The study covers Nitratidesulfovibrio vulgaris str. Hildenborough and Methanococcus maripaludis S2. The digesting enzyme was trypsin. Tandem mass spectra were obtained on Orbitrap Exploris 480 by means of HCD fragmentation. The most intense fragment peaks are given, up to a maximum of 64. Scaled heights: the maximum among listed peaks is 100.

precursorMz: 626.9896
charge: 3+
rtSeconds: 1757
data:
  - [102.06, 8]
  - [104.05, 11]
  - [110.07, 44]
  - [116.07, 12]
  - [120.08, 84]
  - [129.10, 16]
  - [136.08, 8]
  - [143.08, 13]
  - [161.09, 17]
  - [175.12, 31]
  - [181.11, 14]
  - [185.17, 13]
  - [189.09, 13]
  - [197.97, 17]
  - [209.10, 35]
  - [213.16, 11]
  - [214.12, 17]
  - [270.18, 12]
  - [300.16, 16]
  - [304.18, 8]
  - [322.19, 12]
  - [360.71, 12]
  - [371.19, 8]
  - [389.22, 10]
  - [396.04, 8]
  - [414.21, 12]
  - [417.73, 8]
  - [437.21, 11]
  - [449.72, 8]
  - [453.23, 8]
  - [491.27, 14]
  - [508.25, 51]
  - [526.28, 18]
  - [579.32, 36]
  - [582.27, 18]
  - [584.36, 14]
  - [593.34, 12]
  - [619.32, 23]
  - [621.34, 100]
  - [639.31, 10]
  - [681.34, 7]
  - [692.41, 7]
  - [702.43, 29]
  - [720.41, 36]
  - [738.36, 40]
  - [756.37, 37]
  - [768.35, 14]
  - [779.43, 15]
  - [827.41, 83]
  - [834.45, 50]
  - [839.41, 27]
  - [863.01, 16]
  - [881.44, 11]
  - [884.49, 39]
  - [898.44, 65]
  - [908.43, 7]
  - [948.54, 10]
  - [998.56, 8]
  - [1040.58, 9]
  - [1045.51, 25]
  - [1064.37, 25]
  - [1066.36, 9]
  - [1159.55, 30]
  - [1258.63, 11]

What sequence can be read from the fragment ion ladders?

Precursor record: m/z 626.9896 | charge 3+ | neutral mass 1877.947 Da.

Stepping through the y ions from the C-terminus, beginning from water plus a proton (19.018):
y1 175.12: +156.10 = R
y3 389.22: +214.10 = possibly D + V (order not shown)
y4 526.28: +137.06 = H
y6 756.37: +230.09 = possibly E + T, or M + V (order not shown)
y7 827.41: +71.04 = A
y8 898.44: +71.03 = A
y9 1045.51: +147.07 = F
y10 1159.55: +114.04 = N
y11 1258.63: +99.08 = V
The last y ion falls 620.32 short of MH+, which corresponds to an unassigned stretch

For the b series, read from the N-terminus and start from a proton (1.007):
b2 209.10: +208.09 = possibly A + H (order not shown)
b3 322.19: +113.09 = L/I
b4 437.21: +115.02 = D
b5 508.25: +71.04 = A
b6 621.34: +113.09 = L/I
b7 720.41: +99.07 = V
b8 834.45: +114.04 = N

What the steps support is <208.09>LDALVNFAA<230.09>H<214.10>R; they leave the rest open. L = Leu or Ile.

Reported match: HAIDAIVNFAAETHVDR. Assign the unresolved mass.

208.09 Da is HA, whose residues add up to 208.096.
230.09 Da is ET, whose residues add up to 230.090.
214.10 Da is VD, whose residues add up to 214.095.
The peptide's calculated mass is 1877.938 Da.

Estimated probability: 99%
Fragment ions: 621.34 = b6; 120.08 = immonium F; 827.41 = y7; 898.44 = y8; 508.25 = b5; 834.45 = b8; 110.07 = immonium H; 738.36 = y6-H2O; 756.37 = y6; 720.41 = b7; 209.10 = b2; 175.12 = y1; 1159.55 = y10; 1045.51 = y9; 526.28 = y4; 214.12 = internal VN; 300.16 = internal AID; 181.11 = a2; 491.27 = b9^2; 185.17 = internal IV-CO; 143.08 = internal AA; 360.71 = b7^2; 593.34 = a6; 414.21 = y7^2; 322.19 = b3; 213.16 = internal IV; 437.21 = b4; 1258.63 = y11; 389.22 = y3; 102.06 = immonium E; 449.72 = y8^2; 371.19 = internal AIDA; 417.73 = b8^2; 304.18 = b3-H2O